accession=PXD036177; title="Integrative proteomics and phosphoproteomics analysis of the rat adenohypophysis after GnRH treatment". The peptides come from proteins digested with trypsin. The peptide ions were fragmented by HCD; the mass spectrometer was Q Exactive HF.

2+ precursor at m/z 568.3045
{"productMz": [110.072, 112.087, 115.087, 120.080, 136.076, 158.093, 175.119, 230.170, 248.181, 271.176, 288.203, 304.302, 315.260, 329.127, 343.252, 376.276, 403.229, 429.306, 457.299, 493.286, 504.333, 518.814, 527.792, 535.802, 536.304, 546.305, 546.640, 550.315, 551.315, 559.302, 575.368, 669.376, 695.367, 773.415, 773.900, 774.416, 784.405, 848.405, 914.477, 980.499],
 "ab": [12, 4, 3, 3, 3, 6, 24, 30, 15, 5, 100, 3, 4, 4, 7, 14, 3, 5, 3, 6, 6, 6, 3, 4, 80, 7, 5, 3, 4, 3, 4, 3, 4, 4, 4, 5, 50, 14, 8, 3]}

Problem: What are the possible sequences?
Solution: [TMT6plex]-INM[Oxidation]EDLR
Confidence in the match: confident

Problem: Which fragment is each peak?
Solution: immonium R-17 (112.09), y1-17 (158.09), y1 (175.12), cleaved tag (230.17), y2-17 (271.18), y2 (288.20), a1 (315.26), b1 (343.25), y3 (403.23), a2 (429.31), b2 (457.30), prec-64(2+) (536.30), prec-18(2+) (559.30), b4-64 (669.38), b5-64 (784.41), b5 (848.41)